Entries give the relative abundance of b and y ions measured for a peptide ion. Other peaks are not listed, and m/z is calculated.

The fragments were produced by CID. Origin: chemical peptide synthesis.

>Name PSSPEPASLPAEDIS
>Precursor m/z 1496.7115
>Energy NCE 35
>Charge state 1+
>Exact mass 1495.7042
# m/z	RelativeIntensity	annotation
866.425	10000	b9
999.499	7241	y10
631.293	5688	y6
1225.595	4138	y12
831.409	3965	y8
1278.585	2759	b13
666.309	2585	b7
498.219	2241	b5
1163.558	2069	b12
1391.669	2069	b14
595.272	1897	b6
1312.627	1897	y13
1128.542	1552	y11
744.377	1379	y7
753.341	1207	b8
534.241	1035	y5
1034.515	690	b11
963.478	517	b10
463.203	345	y4
1399.659	345	y14
902.447	172	y9

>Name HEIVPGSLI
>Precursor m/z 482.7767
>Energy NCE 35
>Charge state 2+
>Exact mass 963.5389
# m/z	RelativeIntensity	annotation
417.229	10000	b8 2+
833.452	4714	b8
720.367	3713	b7
380.193	2142	b3
245.186	1285	y2
267.109	1143	b2
360.687	571	b7 2+
486.292	428	y5
633.336	286	b6
585.361	143	y6

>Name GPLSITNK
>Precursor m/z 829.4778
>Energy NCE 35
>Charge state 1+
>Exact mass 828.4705
# m/z	RelativeIntensity	annotation
562.320	10000	y5
362.203	9600	y3
475.287	3201	y4
683.372	3101	b7
468.282	2600	b5
569.329	2500	b6
675.404	1801	y6
772.456	900	y7
268.166	800	b3
355.198	800	b4
261.156	700	y2

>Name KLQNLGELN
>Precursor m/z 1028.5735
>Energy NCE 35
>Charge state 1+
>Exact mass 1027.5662
# m/z	RelativeIntensity	annotation
896.520	10000	b8
783.436	3501	b7
597.372	1100	b5
654.393	500	b6
787.394	500	y7
659.336	400	y6
900.479	400	y8
484.288	300	b4
370.245	200	b3
545.293	200	y5

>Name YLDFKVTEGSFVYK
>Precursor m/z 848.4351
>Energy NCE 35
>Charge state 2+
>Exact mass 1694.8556
# m/z	RelativeIntensity	annotation
930.457	10000	y8
1029.525	8301	y9
652.848	5000	y11 2+
766.413	4500	b6
829.409	3101	y7
700.366	3000	y6
710.361	2700	y12 2+
1157.620	2700	y10
392.182	2100	b3
1386.694	1899	b12
996.504	1700	b8
1304.688	1400	y11
867.461	1100	b7
1419.715	1100	y12
539.250	1000	b4
667.345	1000	b5
775.382	1000	b13 2+
643.345	900	y5
1549.757	900	b13
310.176	800	y2
579.314	700	y10 2+
556.313	600	y4
644.316	600	b11 2+
1053.525	600	b9
1140.557	600	b10
1287.626	600	b11
277.155	500	b2
693.851	500	b12 2+
409.245	300	y3
527.266	300	b9 2+

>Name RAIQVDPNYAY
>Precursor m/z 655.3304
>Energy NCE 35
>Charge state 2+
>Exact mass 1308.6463
# m/z	RelativeIntensity	annotation
564.793	10000	b10 2+
529.275	4900	b9 2+
1057.542	2000	b9
568.357	1400	b5
683.383	1400	b6
627.277	1300	y5
742.304	1000	y6
253.118	700	y2
1128.580	600	b10
894.479	500	b8
469.288	200	b4
341.230	100	b3
841.373	100	y7
969.431	100	y8

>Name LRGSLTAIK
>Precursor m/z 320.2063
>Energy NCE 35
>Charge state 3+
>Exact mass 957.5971
# m/z	RelativeIntensity	annotation
314.692	10000	b6 2+
331.234	1500	y3
432.282	1500	y4
216.644	1200	y4 2+
264.169	800	b5 2+
527.330	800	b5
414.246	500	b4
260.197	400	y2
327.214	400	b3
406.753	300	b8 2+
350.211	200	b7 2+
130.602	100	y2 2+
147.113	100	y1
166.121	100	y3 2+
207.627	100	b4 2+
423.264	100	y8 2+

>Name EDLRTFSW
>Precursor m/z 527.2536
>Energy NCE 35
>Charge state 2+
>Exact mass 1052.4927
# m/z	RelativeIntensity	annotation
292.129	10000	y2
205.097	6816	y1
849.410	4092	b7
762.378	2727	b6
696.346	1250	y5
514.262	1023	b4
439.198	909	y3
540.245	909	y4
809.430	795	y6
425.209	682	b7 2+
245.077	568	b2
615.310	454	b5
358.161	227	b3
405.219	227	y6 2+
462.732	114	y7 2+

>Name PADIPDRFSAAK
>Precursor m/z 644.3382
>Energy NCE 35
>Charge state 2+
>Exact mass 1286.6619
# m/z	RelativeIntensity	annotation
891.468	10000	y8
502.780	7500	y9 2+
284.124	6001	b3
679.389	2500	y6
1004.552	2500	y9
1141.564	2300	b11
397.208	2000	b4
1070.526	1300	b10
609.288	1200	b6
560.293	900	y10 2+
1119.579	900	y10
571.285	700	b11 2+
446.238	600	y8 2+
999.489	600	b9
397.711	500	y7 2+
535.767	500	b10 2+
595.812	500	y11 2+
794.416	400	y7
218.150	300	y2
376.219	300	y4
494.261	300	b5
765.389	300	b7
912.457	300	b8
289.187	200	y3
456.732	200	b8 2+
500.248	200	b9 2+
523.287	200	y5
1190.616	100	y11

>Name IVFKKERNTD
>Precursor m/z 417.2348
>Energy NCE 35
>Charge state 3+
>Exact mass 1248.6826
# m/z	RelativeIntensity	annotation
519.272	10000	y8 2+
568.807	2200	y9 2+
213.160	500	b2
762.374	200	y6
445.738	100	y7 2+

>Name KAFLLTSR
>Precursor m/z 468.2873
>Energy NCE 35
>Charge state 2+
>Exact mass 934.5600
# m/z	RelativeIntensity	annotation
807.472	10000	y7
736.435	8501	y6
460.292	3401	b4
476.283	3301	y4
589.367	3201	y5
363.199	2100	y3
573.376	900	b5
200.139	700	b2
347.208	500	b3
262.151	300	y2
175.119	200	y1
674.424	200	b6
761.456	200	b7